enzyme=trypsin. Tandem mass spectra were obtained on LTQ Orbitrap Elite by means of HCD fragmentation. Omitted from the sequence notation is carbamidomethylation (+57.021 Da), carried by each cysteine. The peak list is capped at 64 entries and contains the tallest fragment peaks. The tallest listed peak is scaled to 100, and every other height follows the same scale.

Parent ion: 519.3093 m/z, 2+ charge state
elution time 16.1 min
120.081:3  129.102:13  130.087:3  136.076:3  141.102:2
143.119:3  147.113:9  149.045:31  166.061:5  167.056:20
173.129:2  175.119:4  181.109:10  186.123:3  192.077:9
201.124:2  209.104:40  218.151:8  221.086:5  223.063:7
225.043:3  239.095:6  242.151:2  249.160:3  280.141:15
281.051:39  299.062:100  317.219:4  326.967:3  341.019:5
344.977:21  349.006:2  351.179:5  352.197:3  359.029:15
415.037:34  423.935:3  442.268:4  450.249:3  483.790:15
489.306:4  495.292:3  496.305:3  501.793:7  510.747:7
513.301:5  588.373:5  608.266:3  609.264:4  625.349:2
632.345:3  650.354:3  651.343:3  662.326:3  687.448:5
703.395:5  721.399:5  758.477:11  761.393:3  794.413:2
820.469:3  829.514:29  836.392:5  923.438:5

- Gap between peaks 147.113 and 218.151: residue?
  Gap: 71.038 | Match: alanine (A) | Residue mass: 71.037

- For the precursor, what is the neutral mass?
  It comes to 1036.604 Da, via (m/z − 1.00728) × 2.

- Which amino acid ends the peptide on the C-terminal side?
  Residue: lysine (K).

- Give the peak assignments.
  y1 (147.113) | y2 (218.151) | y6 (588.373) | y8 (829.514) | y9 2+ (483.790) | b2 (209.104) | b4 (450.249) | b8 (820.469) | y1-H2O (129.102) | y1-NH3 (130.087) | y2-NH3 (201.124) | a2 (181.109) | internal GLA (242.151) | internal LQLS (442.268)

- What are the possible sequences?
  AHLQLSGLAK
Chance of being right: 0.99